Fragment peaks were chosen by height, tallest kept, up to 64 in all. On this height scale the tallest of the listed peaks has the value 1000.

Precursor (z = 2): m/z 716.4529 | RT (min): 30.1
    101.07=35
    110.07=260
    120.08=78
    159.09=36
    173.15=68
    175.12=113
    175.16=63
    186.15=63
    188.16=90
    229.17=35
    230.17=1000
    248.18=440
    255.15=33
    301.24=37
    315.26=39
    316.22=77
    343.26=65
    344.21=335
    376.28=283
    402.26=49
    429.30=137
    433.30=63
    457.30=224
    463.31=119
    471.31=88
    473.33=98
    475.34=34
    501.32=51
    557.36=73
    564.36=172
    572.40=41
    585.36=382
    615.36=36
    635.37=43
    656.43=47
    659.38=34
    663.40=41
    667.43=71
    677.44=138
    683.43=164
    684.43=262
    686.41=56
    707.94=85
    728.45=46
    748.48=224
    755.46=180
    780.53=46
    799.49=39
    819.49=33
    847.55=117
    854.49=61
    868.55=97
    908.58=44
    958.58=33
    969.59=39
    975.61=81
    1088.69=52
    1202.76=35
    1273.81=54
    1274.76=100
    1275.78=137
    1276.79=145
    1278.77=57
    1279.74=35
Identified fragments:
m/z 376.28: y1
m/z 463.31: y2
m/z 564.36: y3
m/z 677.44: y4
m/z 748.48: y5
m/z 847.55: y6
m/z 975.61: y7
m/z 1088.69: y8
m/z 344.21: b1
m/z 457.30: b2
m/z 585.36: b3
m/z 684.43: b4
m/z 755.46: b5
m/z 868.55: b6
m/z 969.59: b7
m/z 958.58: y7-NH3
m/z 316.22: a1
m/z 429.30: a2
m/z 557.36: a3
m/z 656.43: a4
m/z 707.94: precursor-NH3++
m/z 101.07: Q immonium
m/z 230.17: tag ion
Peptide call: (+229.16)-NLQVALTSK(+229.16) [secure, 99%]
PTMs: a TMT 6/10/11-plex tag on the N-terminus and a TMT 6/10/11-plex tag on K9
Elemental formula: C58[13C]8H116N14[15N]2O18
Monoisotopic mass: 1430.8863 Da
Precursor mass error: +3.5 ppm
Explained intensity: 57%
From protein: Collagen alpha-3(VI) chain (COL6A3, P12111)
Organism: Homo sapiens
Observed mass: 1430.891 Da

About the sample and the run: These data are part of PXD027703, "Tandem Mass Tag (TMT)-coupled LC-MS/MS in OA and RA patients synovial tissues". Derived from Homo sapiens. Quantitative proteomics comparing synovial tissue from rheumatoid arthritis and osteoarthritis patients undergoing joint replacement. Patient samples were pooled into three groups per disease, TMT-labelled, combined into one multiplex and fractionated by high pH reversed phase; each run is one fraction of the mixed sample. The sample: run type: fraction series; material: synovial tissue; mixed groups: rheumatoid arthritis pools and osteoarthritis pools; extract: high pH reversed-phase peptide fraction. Protein digestion was performed with trypsin. Tandem mass spectra were obtained on Q Exactive by means of HCD fragmentation.